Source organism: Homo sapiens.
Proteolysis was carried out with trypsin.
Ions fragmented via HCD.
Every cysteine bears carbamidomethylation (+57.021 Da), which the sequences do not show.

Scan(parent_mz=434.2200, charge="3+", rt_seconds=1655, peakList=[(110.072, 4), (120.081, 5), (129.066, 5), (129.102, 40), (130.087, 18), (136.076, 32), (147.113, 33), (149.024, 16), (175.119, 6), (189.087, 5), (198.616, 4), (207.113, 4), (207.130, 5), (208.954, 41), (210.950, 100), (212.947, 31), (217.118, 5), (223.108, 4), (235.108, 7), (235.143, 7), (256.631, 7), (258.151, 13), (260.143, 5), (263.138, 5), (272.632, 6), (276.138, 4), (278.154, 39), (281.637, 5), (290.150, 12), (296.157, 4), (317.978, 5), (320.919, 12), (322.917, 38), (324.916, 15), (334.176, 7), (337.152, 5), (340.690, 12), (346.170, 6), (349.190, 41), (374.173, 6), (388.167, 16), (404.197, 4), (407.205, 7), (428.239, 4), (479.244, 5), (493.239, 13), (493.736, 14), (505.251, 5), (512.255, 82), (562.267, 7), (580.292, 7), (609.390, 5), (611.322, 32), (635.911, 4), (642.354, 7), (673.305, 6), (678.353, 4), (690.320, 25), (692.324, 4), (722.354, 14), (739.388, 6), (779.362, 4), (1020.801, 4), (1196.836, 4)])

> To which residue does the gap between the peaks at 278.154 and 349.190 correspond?
Gap: 71.036 | Match: alanine (A) | Residue mass: 71.037

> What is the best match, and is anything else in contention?
M[Oxidation]KQTGQVYAMK
ID confidence: 99%

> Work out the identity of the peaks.
129.102: y1-H2O
130.087: y1-NH3
136.076: immonium Y
147.113: y1
207.113: internal YA-CO
235.108: internal YA
235.143: internal VY-CO
256.631: y4²⁺
260.143: y2-H2O
263.138: internal VY
272.632: b5-H2O²⁺
276.138: b2
278.154: y2
281.637: b5²⁺
334.176: internal VYA
337.152: b6-NH3²⁺
349.190: y3
404.197: b3
505.251: b4
512.255: y4
562.267: b5
611.322: y5
673.305: b6-NH3
690.320: b6
722.354: y6-NH3
739.388: y6